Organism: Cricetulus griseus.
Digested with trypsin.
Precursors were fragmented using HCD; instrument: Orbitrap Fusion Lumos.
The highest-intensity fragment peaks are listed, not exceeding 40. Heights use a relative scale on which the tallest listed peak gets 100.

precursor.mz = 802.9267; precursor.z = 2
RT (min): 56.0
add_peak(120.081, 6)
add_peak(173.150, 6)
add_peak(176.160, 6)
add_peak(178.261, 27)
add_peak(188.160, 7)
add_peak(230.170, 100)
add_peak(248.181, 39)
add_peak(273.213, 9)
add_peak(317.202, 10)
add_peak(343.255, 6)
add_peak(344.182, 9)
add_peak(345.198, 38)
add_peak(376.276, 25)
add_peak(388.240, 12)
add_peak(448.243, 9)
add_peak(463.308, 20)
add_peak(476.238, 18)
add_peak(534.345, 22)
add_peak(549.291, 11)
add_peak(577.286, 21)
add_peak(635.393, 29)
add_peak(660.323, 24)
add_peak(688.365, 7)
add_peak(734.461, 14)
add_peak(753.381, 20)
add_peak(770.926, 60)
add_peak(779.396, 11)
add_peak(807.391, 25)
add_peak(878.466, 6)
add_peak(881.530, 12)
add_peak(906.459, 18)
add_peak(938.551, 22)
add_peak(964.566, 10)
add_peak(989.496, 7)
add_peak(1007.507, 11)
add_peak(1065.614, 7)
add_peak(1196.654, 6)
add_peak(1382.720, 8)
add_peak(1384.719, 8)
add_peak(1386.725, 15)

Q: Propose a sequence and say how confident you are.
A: {"[+229.1629]-DMTM[+15.9949]FVTASK[+229.1629]": "confident"}

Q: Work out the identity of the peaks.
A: intact tag at 230.17, precursor-CH4SO 2+ at 770.93, b1 at 345.20, y4 at 635.39, y1 at 376.28, b5-CH4SO at 807.39, b4-CH4SO at 660.32, y3 at 534.35, b3 at 577.29, y2 at 463.31, b2 at 476.24, b6-CH4SO at 906.46, y5 at 734.46, y6 at 881.53, b7-CH4SO at 1007.51, a3 at 549.29, y7-CH4SO at 964.57, a1 at 317.20, a2 at 448.24, y8-CH4SO at 1065.61, y9-CH4SO at 1196.65, Imm-F at 120.08

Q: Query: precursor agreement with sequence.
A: With a calculated m/z of 802.9250, the error comes to +2.1 ppm.